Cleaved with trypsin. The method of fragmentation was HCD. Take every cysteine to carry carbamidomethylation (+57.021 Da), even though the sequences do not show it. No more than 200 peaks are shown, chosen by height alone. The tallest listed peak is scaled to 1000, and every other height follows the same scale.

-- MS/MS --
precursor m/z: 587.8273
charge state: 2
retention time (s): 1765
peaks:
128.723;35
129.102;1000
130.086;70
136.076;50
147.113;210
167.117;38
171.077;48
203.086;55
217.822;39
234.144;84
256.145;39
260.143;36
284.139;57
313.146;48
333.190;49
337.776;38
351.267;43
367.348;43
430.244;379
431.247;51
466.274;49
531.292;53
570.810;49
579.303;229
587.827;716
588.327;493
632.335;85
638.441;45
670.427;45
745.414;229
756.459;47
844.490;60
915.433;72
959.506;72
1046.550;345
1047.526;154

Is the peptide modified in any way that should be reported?
No reportable modification.

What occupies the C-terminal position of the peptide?
Lysine (K).

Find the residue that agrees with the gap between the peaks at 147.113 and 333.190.
The interval measures 186.077 and matches tryptophan (W), residue mass 186.079.

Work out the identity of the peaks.
129.102	y1-18
130.086	y1-17
147.113	y1
256.145	int. PW-28
284.139	int. PW
313.146	b3-18
333.190	y2
430.244	y3
431.247	y3 13C
531.292	y4
587.827	precursor^2
588.327	precursor^2 13C
632.335	y5
745.414	b7
844.490	y7
1046.550	y9

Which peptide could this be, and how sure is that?
KSDVLTTPWK (99%)

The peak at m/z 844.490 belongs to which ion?
m/z: 844.490 | Ion: y7 | Description: the last 7 residues (VLTTPWK), charge 1+